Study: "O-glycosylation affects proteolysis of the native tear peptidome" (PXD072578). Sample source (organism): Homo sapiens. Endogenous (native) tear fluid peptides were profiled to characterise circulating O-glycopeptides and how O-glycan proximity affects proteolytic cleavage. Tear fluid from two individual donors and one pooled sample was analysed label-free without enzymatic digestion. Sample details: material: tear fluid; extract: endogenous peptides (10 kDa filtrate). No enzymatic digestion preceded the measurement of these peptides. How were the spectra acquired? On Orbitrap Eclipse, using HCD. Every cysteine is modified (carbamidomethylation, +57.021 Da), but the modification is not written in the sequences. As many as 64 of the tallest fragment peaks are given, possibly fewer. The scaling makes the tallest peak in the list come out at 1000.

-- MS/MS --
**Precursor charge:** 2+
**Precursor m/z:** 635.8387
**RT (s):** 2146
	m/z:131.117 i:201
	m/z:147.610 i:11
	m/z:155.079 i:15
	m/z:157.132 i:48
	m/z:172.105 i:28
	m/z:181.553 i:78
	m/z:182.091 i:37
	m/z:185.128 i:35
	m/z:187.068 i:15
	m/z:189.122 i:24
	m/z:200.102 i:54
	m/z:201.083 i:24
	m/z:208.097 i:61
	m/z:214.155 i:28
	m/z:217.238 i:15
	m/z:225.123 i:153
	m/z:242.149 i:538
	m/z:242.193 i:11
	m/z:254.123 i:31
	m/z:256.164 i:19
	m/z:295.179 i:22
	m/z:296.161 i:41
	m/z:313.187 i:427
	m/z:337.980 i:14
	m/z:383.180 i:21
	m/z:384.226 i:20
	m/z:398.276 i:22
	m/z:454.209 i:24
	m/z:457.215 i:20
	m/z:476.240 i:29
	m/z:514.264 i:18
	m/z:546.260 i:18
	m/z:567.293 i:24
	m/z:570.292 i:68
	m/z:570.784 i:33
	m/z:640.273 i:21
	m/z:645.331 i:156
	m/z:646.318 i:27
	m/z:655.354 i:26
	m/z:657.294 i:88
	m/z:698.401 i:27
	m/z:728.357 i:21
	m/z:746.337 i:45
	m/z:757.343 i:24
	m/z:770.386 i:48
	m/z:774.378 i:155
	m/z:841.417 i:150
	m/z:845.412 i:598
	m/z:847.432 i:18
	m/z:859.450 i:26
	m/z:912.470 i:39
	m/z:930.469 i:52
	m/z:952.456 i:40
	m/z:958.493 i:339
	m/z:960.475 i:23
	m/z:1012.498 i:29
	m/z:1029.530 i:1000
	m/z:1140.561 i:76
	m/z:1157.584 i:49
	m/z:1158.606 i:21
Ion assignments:
y2: 189.122
y6: 645.331
y7: 774.378
y8: 845.412
y9: 958.493
y10: 1029.530
y11: 1157.584
b2: 242.149
b3: 313.187
y5-NH3: 514.264
y7-NH3: 757.343
y10-NH3: 1012.498
y11-NH3: 1140.561
y11-H2O^2: 570.292
y11-NH3^2: 570.784
b2-NH3: 225.123
b3-H2O: 295.179
b3-NH3: 296.161
a2: 214.155
internal-AI-CO: 157.132
internal-AI: 185.128
internal-QA: 200.102
internal-AIA: 256.164
internal-QAIA: 384.226
internal-NRAD: 457.215
Candidates, best first: {"IQAIAENRADAV": "very high"}
Formula: C53H91N17O19
Intensity explained: 75%
Backbone bonds with an ion: 7 of 11
Protein's organism: Homo sapiens
Neutral mass: 1269.663 Da
Residues whose order the peaks leave open: N7-D10, A11-V12